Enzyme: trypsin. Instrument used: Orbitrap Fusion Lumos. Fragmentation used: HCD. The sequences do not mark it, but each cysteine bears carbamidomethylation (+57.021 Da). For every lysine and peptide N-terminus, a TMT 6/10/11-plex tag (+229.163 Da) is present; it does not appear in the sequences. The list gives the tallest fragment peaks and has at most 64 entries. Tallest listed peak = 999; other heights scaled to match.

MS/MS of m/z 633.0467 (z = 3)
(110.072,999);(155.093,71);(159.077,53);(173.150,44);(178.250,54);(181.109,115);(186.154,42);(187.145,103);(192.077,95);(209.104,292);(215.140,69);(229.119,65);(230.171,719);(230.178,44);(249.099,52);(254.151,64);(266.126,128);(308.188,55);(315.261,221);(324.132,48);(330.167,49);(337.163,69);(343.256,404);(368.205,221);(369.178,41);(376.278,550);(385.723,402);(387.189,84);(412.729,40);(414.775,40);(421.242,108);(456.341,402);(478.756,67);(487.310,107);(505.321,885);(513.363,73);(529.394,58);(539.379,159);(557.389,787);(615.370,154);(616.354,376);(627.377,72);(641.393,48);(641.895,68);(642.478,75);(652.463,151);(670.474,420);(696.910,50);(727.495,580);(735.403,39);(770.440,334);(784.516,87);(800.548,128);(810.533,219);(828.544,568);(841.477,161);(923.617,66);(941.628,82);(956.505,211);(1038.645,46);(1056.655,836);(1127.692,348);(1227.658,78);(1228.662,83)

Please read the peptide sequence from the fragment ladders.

Precursor m/z 633.0467, charge 3+, neutral mass 1896.118 Da.

Starting from water plus a proton (19.018), the y series reads from the C-terminus:
y1 376.278: +357.260 = K(+229.16)
y2 505.321: +129.043 = E
y4 770.440: +265.119 = possibly H + Q (order not shown)
y5 841.477: +71.037 = A
y6 956.505: +115.028 = D
y(n) 1227.658: +271.153 = an unresolved gap
Difference between MH+ and the last y ion: 669.47 = an unresolved gap

b series, read from the N-terminus, beginning at a proton (1.007):
b1 343.256: +342.249 = L/I with the terminal +229.16
b2 456.341: +113.085 = L/I
b3 557.389: +101.048 = T
b4 670.474: +113.085 = L/I
b5 727.495: +57.021 = G
b6 828.544: +101.049 = T
b7 941.628: +113.084 = L/I
b8 1056.655: +115.027 = D
b9 1127.692: +71.037 = A

That gives LLTLGTLDA{265.119}EK; these steps do not settle the rest. Any L could be I.

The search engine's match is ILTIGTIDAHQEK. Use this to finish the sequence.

Gap 265.119 -> HQ (265.117)
Total: 1896.109 Da calculated, 1896.118 Da from the precursor.

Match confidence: very high, 99%
Peak annotations:
110.072	Imm-H
159.077	internal-GT
181.109	internal-AH-CO
187.145	internal-LT-CO
209.104	internal-AH
215.140	internal-LT
229.119	internal-ID
230.171	whole tag
266.126	internal-HQ
308.188	y3-H2O(2+)
315.261	a1
324.132	internal-DAH
330.167	internal-TID
337.163	internal-AHQ
343.256	b1
376.278	y1
385.723	y4(2+)
387.189	internal-GTID
412.729	y5-NH3(2+)
421.242	y5(2+)
456.341	b2
478.756	y6(2+)
487.310	y2-H2O
505.321	y2
529.394	a3
539.379	b3-H2O
557.389	b3
615.370	y3-H2O
616.354	y3-NH3
627.377	p-NH3(3+)
642.478	a4
652.463	b4-H2O
670.474	b4
696.910	b11(2+)
727.495	b5
770.440	y4
800.548	a6
810.533	b6-H2O
828.544	b6
841.477	y5
923.617	b7-H2O
941.628	b7
956.505	y6
1038.645	b8-H2O
1056.655	b8
1127.692	b9
1227.658	y9
1228.662	y9+i